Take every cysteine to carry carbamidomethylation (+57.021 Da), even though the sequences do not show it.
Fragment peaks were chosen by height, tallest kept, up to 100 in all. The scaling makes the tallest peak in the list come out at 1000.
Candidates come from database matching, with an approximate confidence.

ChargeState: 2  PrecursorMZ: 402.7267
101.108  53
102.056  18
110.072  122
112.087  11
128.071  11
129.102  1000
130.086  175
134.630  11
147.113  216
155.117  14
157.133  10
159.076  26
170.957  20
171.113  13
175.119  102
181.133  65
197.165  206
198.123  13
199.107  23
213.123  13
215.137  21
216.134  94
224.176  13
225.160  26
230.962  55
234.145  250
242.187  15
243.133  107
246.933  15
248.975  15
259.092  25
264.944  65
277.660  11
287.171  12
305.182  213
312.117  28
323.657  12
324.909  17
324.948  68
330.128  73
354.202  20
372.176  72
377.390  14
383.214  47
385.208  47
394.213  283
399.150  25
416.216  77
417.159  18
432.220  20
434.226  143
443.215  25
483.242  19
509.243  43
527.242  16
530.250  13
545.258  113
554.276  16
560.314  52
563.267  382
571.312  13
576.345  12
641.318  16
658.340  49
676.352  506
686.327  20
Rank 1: KIEEASK (0.99)
Modifications: none
Formula: C34H61N9O13
Theoretical neutral mass: 803.4389 Da
Precursor mass error: -0.0 ppm
Bond coverage: 6 of 6
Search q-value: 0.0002
Taxon: Homo sapiens
Identified fragments: {"101.108": "a1", "102.056": "imm E", "129.102": "y1-H2O", "130.086": "y1-NH3", "147.113": "y1", "159.076": "int AS", "215.137": "int IE-CO", "216.134": "y2-H2O", "224.176": "b2-H2O", "225.160": "b2-NH3", "234.145": "y2", "242.187": "b2", "243.133": "int IE", "259.092": "int EE", "287.171": "y3-H2O", "305.182": "y3", "312.117": "int EEA-H2O", "330.128": "int EEA", "354.202": "b3-NH3", "372.176": "int IEE", "394.213": "parent-NH3^2", "416.216": "y4-H2O", "417.159": "int EEAS", "434.226": "y4", "443.215": "int IEEA", "483.242": "b4-NH3", "545.258": "y5-H2O", "563.267": "y5", "571.312": "b5", "641.318": "b6-NH3", "658.340": "b6", "676.352": "y6"}

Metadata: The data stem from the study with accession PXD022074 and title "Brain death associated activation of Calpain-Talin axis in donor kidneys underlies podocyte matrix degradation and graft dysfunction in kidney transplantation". Organism of origin: Homo sapiens. Recorded for this sample: run type: fraction series; material: kidney cortex biopsy, pooled; fraction: gel slice 11. Proteins were proteolysed with trypsin. Acquired on Q Exactive HF.